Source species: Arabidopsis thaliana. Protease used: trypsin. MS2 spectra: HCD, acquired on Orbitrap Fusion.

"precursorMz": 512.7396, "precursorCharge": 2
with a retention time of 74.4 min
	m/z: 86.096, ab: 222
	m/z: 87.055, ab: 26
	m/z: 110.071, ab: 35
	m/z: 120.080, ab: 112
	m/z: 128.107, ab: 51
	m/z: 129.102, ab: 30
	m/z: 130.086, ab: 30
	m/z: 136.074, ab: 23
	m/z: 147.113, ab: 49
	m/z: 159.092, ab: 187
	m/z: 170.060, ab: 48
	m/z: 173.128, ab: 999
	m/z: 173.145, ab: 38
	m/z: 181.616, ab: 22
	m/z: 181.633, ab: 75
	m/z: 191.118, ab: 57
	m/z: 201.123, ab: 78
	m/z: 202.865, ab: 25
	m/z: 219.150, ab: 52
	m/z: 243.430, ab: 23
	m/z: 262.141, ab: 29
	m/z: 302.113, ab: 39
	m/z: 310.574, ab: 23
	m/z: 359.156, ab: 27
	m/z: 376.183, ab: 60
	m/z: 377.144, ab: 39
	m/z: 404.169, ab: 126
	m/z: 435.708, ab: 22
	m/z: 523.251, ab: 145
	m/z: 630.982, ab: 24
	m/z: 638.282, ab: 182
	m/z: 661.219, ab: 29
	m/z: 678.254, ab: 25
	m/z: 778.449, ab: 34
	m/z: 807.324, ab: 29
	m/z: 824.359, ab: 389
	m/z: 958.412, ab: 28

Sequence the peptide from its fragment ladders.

The neutral mass is 1023.465 Da for the 2+ precursor at m/z 512.7396.

Reading the y ions from the C-terminus, with water plus a proton (19.018) as the start:
y1 147.113: +128.095 = K
y2 262.141: +115.028 = D
y3 376.183: +114.042 = N
y4 523.251: +147.068 = F
y5 638.282: +115.031 = D
y6 824.359: +186.077 = W
Final y -> MH+: 200.11 = possibly L/I + S, or T + V (order not shown)

Together the steps give [200.11]WDFNDK, with each open stretch written as its mass.

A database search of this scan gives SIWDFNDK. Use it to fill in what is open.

The gap of 200.11 is SI, calculated 200.116.
Calculated mass 1023.466 Da; observed 1023.465 Da.

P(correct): 99%
Matched peaks: immonium L/I 86.096; immonium N 87.055; immonium F 120.080; y1-H2O 129.102; y1-NH3 130.086; y1 147.113; immonium W 159.092; a2 173.128; b2 201.123; y2 262.141; int WD 302.113; y3-NH3 359.156; y3 376.183; int DFN 377.144; y6-NH3++ 404.169; y4 523.251; y5 638.282; y6-NH3 807.324; y6 824.359